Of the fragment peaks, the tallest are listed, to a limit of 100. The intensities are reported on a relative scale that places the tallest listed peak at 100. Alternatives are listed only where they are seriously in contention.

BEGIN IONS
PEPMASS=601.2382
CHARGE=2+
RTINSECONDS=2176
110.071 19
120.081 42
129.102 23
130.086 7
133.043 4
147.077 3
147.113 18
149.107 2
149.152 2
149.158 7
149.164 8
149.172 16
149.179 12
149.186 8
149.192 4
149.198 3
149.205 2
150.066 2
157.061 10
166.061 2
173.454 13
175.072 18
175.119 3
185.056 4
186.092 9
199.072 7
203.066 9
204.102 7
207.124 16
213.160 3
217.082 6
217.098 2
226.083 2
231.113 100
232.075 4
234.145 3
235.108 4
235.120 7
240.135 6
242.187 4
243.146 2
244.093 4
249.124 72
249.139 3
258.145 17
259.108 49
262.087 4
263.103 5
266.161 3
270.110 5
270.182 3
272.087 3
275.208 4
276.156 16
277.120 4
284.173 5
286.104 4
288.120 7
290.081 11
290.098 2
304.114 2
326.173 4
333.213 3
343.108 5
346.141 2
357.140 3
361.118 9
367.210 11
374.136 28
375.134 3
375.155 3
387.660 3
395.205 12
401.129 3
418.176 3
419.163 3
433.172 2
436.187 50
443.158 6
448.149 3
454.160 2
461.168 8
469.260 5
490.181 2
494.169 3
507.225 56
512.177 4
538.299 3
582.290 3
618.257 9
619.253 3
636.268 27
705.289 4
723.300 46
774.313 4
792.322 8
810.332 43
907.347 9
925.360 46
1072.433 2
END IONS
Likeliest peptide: EFDSSEAC(+57.02)EK - 99%
PTMs: carbamidomethylation on C8
Matched intensity: 66%
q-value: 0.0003
From protein: WGR domain protein (HMPREF0397_0195, D5RAG0)
Taxon: Fusobacterium nucleatum
Neutral mass: 1200.462 Da
Peak annotations: Imm-F 120.08; y1-18 129.10; y1-17 130.09; Imm-C(cam) 133.04; int. SS-28 147.08; y1 147.11; int. SS-18 157.06; int. SS 175.07; int. DS-18 185.06; int. SE-18 199.07; int. DS 203.07; int. SE 217.08; int. AC(+57.02) 232.08; int. FD-28 235.11; a2 249.12; y2-18 258.15; b2-18 259.11; int. C(+57.02)E-28 262.09; int. FD 263.10; int. SEA-18 270.11; int. DSS-18 272.09; y2 276.16; b2 277.12; int. SSE-18 286.10; int. SEA 288.12; int. C(+57.02)E 290.08; int. DSS 290.10; int. SSE 304.11; int. EAC(+57.02)-18 343.11; int. EAC(+57.02) 361.12; b3-18 374.14; int. SSEA 375.16; y3-18 418.18; y3-17 419.16; y3 436.19; int. SEAC(+57.02) 448.15; b4-18 461.17; y4 507.23; y5-18 618.26; y5 636.27; y6-18 705.29; y6 723.30; y7-18 792.32; y7 810.33; y8-18 907.35; y8 925.36; y9 1072.43

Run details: Sample: Fusobacterium nucleatum subsp. nucleatum ATCC 23726. Conditions of this sample: strain: ATCC 23726; material: cells; genome: NZ_CP028109.1. The protein sample was treated with trypsin for digestion. Note that the data were acquired on Orbitrap Fusion with HCD fragmentation.